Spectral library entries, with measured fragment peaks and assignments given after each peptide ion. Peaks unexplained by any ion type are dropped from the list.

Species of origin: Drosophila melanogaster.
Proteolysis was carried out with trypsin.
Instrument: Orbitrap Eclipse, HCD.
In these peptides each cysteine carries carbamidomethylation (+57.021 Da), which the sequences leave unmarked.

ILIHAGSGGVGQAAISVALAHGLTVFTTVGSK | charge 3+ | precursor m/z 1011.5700
(171.113,22) internal-VA
(197.128,21) internal-LT-H2O
(209.103,29) internal-HA
(215.139,56) internal-LT
(227.175,35) b_2
(291.166,40) y_3
(390.235,23) y_4
(477.318,46) b_4
(491.282,26) y_5
(545.804,21) b_12²⁺
(548.355,42) b_5
(581.322,27) b_13²⁺
(616.840,25) b_14²⁺
(623.843,39) y_12²⁺
(707.891,33) b_16-H2O²⁺
(739.397,33) y_7
(898.480,43) y_29³⁺
(905.518,28) b_10
(939.512,29) y_9
(1109.617,100) y_11
(1161.630,29) b_13
(1215.639,26) b_14-NH3
(1232.670,49) b_14
(1243.173,49) y_27²⁺
(1246.673,93) y_12
(1278.691,44) y_28²⁺
(1317.715,48) y_13
(1345.756,21) b_15
(1347.219,24) y_29²⁺
(1430.796,27) y_14
(1501.835,42) y_15
(1687.936,46) y_17
How sure: very high